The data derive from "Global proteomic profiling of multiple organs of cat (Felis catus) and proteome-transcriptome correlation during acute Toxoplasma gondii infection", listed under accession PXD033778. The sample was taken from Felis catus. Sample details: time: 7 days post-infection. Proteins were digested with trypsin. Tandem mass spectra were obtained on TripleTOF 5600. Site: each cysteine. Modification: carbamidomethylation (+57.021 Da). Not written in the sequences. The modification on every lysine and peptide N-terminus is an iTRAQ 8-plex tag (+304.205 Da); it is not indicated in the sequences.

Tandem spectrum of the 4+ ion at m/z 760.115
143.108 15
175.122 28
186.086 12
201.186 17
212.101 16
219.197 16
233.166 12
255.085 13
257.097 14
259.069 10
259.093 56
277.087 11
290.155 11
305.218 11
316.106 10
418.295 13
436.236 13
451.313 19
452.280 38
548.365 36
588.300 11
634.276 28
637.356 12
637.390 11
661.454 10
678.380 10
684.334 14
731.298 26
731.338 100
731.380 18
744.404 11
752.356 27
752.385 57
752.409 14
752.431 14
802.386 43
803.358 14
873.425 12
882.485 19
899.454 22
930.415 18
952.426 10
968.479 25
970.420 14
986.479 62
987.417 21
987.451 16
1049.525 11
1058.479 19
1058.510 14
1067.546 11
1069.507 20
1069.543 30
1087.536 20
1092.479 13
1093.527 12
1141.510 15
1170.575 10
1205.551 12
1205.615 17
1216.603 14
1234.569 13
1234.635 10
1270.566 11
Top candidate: FGQDFSTFLEAGVEM[Oxidation]AGQAPSQEDR
Assignment confidence: confident
Could also be: nothing close
Modifications: oxidation on M15
Chemical formula: C124[13C]7H197N34[15N]O46S
Bond coverage: 12 of 24
Source protein: Talin 1 (TLN1, A0ABI7X3Y4)
Protein's organism: Felis catus
Order not shown by the fragments: G2-Q3, F8-M15, Q18-A19, S21-D24
Ion assignments:
y6 731.34
b6 986.48
b4 752.39
b1 452.28
b7-H2O 1069.54
y1 175.12
y5 634.28
b6-H2O 968.48
b5 899.45
b7 1087.54
y10 1058.48
y8 930.42
y9 987.45
y9-NH3 970.42
b8-H2O 1216.60
internal GQ 186.09
b3 637.36
y12-CH4SO 1270.57